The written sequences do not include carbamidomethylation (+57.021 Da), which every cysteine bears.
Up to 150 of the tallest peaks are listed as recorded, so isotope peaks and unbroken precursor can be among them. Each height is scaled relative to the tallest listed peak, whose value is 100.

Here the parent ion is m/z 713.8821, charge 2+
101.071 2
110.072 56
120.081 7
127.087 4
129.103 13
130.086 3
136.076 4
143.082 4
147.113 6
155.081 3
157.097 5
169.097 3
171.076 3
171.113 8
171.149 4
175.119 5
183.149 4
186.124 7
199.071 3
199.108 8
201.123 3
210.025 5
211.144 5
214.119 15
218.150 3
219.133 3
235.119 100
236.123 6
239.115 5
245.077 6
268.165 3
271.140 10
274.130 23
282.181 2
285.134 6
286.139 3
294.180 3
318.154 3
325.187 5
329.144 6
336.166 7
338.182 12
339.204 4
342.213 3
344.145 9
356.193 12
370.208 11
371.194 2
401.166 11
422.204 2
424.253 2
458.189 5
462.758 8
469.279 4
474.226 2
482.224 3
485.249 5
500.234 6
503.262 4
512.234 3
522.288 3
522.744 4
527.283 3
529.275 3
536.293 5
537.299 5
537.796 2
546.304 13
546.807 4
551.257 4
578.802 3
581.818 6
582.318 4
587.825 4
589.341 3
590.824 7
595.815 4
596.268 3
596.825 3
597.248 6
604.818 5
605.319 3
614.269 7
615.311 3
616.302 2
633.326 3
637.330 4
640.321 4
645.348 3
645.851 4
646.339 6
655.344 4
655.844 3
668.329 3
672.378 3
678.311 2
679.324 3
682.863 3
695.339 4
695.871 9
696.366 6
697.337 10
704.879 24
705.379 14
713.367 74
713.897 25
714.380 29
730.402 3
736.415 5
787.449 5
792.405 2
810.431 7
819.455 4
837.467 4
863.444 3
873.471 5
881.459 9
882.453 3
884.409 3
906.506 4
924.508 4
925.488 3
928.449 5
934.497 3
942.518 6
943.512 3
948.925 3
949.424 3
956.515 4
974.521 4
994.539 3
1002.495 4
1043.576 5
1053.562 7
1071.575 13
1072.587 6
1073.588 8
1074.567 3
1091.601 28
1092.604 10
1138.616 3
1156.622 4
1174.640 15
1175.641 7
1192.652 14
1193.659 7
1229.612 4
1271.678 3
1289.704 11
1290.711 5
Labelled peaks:
110.072	H immonium
120.081	F immonium
171.113	internal LG
183.149	internal PL-CO
199.108	internal PT
201.123	y2-H2O
211.144	internal PL
219.133	y2
235.119	b2
236.123	b2 M+1
239.115	internal HT
282.181	internal PLA
285.134	internal HF
318.154	b3-H2O
336.166	b3
338.182	y3-H2O
356.193	y3
462.758	b9(2+)
485.249	y4-H2O
503.262	y4
527.283	b10-H2O(2+)
536.293	b10(2+)
537.299	y10-H2O(2+)
537.796	y10-H2O(2+) M+1
546.304	b5
587.825	y11-H2O(2+)
595.815	b11-H2O(2+)
596.825	y11(2+)
604.818	b11(2+)
605.319	b11(2+) M+1
640.321	y5
645.348	y12(2+)
645.851	y12(2+) M+1
646.339	b12-H2O(2+)
655.344	b12(2+)
655.844	b12(2+) M+1
679.324	y6-H2O
697.337	y6
704.879	precursor-H2O(2+)
705.379	precursor-H2O(2+) M+1
787.449	b8
792.405	y7-H2O
810.431	y7
863.444	y8-H2O
881.459	y8
906.506	b9-H2O
924.508	b9
994.539	y9
1043.576	a10
1053.562	b10-H2O
1071.575	b10
1072.587	b10 M+1
1073.588	y10-H2O
1091.601	y10
1092.604	y10 M+1
1174.640	y11-H2O
1175.641	y11-H2O M+1
1192.652	y11
1193.659	y11 M+1
1271.678	y12-H2O
1289.704	y12
1290.711	y12 M+1
Proposed sequence: HPTPLALGHFHTV
Confidence: high
Modifications: none; Theoretical neutral mass: 1425.7517 Da; Mass error: -1.5 ppm; Intensity explained: 52%; Backbone bonds with an ion: 12 of 12; Measured neutral mass: 1425.750 Da; Order taken from the database: none

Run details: The sample was taken from Homo sapiens. Recorded for this sample: material: lung tissue; clinical group: adjacent non-malignant lung tissue; method: nanoLC-MS/MS, Q Exactive Plus, data-dependent, label-free. Fragmentation mode: HCD.